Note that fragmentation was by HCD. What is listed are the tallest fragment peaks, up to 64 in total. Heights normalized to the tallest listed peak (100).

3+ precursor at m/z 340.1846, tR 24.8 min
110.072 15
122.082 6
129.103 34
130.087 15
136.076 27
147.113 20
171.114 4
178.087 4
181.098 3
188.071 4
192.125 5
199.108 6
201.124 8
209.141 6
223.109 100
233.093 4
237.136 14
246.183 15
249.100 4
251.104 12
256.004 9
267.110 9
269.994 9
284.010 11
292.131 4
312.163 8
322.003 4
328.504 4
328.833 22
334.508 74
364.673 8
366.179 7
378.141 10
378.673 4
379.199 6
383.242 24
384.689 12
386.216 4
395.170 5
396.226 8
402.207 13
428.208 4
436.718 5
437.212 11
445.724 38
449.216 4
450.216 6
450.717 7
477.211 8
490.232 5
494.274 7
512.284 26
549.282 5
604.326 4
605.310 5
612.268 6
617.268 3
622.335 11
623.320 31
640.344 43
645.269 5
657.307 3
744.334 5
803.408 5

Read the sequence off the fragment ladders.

Precursor at m/z 340.1846 and 3+, hence neutral mass 1017.532 Da.

The y ions, taken from the C-terminus, build up from water plus a proton (19.018):
y1 147.113: +128.095 = K
y2 246.183: +99.070 = V
y3 383.242: +137.059 = H
y4 512.284: +129.042 = E
y5 640.344: +128.060 = Q
y6 803.408: +163.064 = Y
Taking the last y ion from MH+ leaves 215.13 = tentatively K + S, order unknown

Combined: (215.13 Da)YQEHVK. These steps give only the mass of each gap.

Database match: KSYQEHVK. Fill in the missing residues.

The gap of 215.13 is KS, calculated 215.127.
Peptide mass: 1017.524 Da (calculated).

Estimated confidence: firm
Ions assigned: 147.113 (y1) | 246.183 (y2) | 383.242 (y3) | 192.125 (y3(2+)) | 512.284 (y4) | 640.344 (y5) | 803.408 (y6) | 402.207 (y6(2+)) | 445.724 (y7(2+)) | 379.199 (b3) | 436.718 (b7(2+)) | 129.103 (y1-H2O) | 130.087 (y1-NH3) | 494.274 (y4-H2O) | 622.335 (y5-H2O) | 623.320 (y5-NH3) | 312.163 (y5-NH3(2+)) | 437.212 (y7-NH3(2+)) | 199.108 (b2-NH3) | 181.098 (b3-H2O(2+)) | 490.232 (b4-NH3) | 378.673 (b6-NH3(2+)) | 428.208 (b7-NH3(2+)) | 334.508 (precursor-NH3(3+)) | 209.141 (internal-HV-CO) | 223.109 (internal-SY-CO) | 233.093 (internal-SY-H2O) | 237.136 (internal-HV) | 249.100 (internal-EH-H2O) | 251.104 (internal-SY) | 267.110 (internal-EH) | 292.131 (internal-YQ) | 366.179 (internal-EHV) | 395.170 (internal-QEH) | 110.072 (immonium H) | 136.076 (immonium Y)